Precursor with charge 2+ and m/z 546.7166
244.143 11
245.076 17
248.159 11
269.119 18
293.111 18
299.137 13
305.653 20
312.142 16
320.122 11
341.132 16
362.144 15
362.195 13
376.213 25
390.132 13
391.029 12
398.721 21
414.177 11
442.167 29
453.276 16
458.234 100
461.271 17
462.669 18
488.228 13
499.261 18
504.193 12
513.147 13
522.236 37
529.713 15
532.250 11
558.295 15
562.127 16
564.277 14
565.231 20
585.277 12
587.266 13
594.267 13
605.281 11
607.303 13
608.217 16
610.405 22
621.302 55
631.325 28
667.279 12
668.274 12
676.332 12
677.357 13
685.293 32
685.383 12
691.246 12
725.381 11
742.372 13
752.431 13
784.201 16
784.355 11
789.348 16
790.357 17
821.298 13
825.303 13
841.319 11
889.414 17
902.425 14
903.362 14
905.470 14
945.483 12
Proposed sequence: EDYYEAM(+15.99)R [high]
Calculated monoisotopic mass: 1091.4230 Da
Share of listed intensity explained: 25%
Bonds covered: 3 of 7
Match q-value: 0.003
Neutral mass: 1091.419 Da
Residues the ladder does not order: E1-D2, E5-R8
Peak identities: b2 = 245.08, b3-H2O = 390.13, y4-CH4SO = 458.23, y4 = 522.24, y5-CH4SO = 621.30, y5-H2O = 667.28, y5-NH3 = 668.27, y5 = 685.29

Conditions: Protein cleavage by trypsin. MS used: timsTOF Pro.